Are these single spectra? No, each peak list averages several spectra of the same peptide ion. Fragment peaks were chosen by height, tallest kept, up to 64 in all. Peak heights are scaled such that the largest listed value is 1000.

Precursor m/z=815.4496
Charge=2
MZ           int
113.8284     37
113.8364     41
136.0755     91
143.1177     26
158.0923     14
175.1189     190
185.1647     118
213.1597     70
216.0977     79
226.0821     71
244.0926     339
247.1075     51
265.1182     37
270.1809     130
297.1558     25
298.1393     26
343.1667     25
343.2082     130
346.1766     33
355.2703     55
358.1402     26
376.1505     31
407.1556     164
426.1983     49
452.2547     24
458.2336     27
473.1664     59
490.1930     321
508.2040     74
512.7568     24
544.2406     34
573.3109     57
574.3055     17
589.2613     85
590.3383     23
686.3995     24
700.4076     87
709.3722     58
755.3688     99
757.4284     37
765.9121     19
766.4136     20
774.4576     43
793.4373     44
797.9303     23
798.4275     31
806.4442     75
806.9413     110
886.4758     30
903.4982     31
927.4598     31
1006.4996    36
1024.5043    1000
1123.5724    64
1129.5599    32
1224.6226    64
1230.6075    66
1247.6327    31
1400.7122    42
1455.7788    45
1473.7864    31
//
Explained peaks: y_1 +R (175.12), y_5 (590.34), y_7 +AI (774.46), y_8 +E (903.50), y_8^2 (452.25), y_11 +TNE (1247.63), y_13^2 +GI (709.37), y_14^2 +I (765.91), b_2 +VI (213.16), b_3 +G (270.18), b_14 (1455.78), y_1-NH3 (158.09), y_5-NH3 (573.31), y_6-NH3 (686.40), y_7-NH3 (757.43), y_8-NH3 (886.48), y_10-NH3 (1129.56), y_11-NH3 (1230.61), y_13-NH3 (1400.71), a_2 (185.16), precursor-H2O^2 (806.44), precursor-NH3^2 (806.94), y_5-NH3 isotope (574.31), y_14^2 isotope (766.41)
Best match: VIGITNEEAISTARR
ID confidence: firm, 99%
Competing matches: none in contention
Theoretical neutral mass: 1628.8846 Da; Matched intensity: 27%; Bond coverage: 8 of 14; Species: Escherichia coli; Order taken from the database: T5-E7, A9-I10, S11-R14

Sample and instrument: The specimen is from Escherichia coli. The technique used to fragment the peptides was HCD.